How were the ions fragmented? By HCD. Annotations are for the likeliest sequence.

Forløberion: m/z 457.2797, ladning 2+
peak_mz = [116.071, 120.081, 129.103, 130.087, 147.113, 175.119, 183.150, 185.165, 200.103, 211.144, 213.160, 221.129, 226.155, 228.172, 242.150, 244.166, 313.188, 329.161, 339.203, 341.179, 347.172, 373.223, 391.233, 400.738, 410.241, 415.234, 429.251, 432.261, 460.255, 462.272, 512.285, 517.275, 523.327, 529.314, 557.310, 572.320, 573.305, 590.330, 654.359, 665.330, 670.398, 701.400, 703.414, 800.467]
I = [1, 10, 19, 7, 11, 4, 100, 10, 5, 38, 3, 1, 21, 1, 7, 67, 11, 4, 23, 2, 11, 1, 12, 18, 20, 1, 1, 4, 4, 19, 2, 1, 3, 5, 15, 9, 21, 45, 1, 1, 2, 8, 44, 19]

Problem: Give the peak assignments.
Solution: 147.11 [y1], 244.17 [y2], 391.23 [y3], 462.27 [y4], 590.33 [y5], 703.41 [y6], 800.47 [y7], 400.74 [y7^2+], 211.14 [b2], 523.33 [b5], 670.40 [b6], 129.10 [y1-H2O], 130.09 [y1-NH3], 226.16 [y2-H2O], 373.22 [y3-H2O], 573.31 [y5-NH3], 183.15 [a2], 200.10 [internal-QA], 242.15 [internal-IQ], 313.19 [internal-IQA], 339.20 [internal-PIQ], 347.17 [internal-QAF], 410.24 [internal-PIQA], 460.26 [internal-IQAF], 557.31 [internal-PIQAF], 654.36 [internal-PIQAFP], 120.08 [immonium F]

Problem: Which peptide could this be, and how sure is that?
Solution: LPIQAFPK
Reliability: 99%